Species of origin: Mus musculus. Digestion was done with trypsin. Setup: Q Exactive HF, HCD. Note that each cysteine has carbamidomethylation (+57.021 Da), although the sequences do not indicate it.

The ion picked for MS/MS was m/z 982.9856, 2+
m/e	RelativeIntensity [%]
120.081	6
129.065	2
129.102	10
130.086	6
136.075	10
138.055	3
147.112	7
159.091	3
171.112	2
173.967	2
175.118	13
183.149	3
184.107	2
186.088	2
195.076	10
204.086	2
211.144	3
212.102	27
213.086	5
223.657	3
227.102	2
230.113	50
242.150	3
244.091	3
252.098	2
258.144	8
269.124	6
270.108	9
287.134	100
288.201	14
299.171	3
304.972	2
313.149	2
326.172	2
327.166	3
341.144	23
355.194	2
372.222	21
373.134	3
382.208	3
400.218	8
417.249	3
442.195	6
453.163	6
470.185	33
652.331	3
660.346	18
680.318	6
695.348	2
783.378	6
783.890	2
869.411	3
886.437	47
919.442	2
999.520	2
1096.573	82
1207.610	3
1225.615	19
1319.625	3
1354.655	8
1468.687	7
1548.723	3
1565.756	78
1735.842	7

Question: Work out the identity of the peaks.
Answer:
y1 +R: 175.118
y2 +I: 288.201
y3 +E: 417.249
y5 +GW: 660.346
y7 +PE: 886.437
y8 +L: 999.520
y9 +P: 1096.573
y10 +E: 1225.615
y11 +E: 1354.655
y12 +N: 1468.687
y13 +P: 1565.756
y13(2+): 783.378
y15 +GL: 1735.842
b2 +TQ: 230.113
b3 +G: 287.134
b4 +L: 400.218
b14: 1548.723
y10-H2O: 1207.610
b2-H2O: 212.102
b2-NH3: 213.086
b3-H2O: 269.124
b3-NH3: 270.108
b4-H2O: 382.208
a4: 372.222
internal-GL: 171.112
internal-LP-CO: 183.149
internal-QG: 186.088
internal-LP: 211.144
internal-EP: 227.102
internal-NE: 244.091
internal-QGL: 299.171
internal-PNE: 341.144
internal-NEE: 373.134
internal-PNEE: 470.185
internal-PNEEPL: 680.318
Imm-W: 159.091

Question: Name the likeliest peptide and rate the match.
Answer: {"TQGLPNEEPLPEGWEIR": "almost certain"}

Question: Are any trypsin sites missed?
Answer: None were missed.

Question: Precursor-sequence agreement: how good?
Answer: The m/z calculates to 982.9893, so the error is -3.7 ppm.

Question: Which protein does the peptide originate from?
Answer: NEDD4-like E3 ubiquitin-protein ligase WWP1 (Wwp1, Q8BZZ3), residues 485 to 501.

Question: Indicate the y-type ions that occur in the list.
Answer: y1, y2, y3, y5, y7, y8, y9, y10, y11, y12, y13 and y15.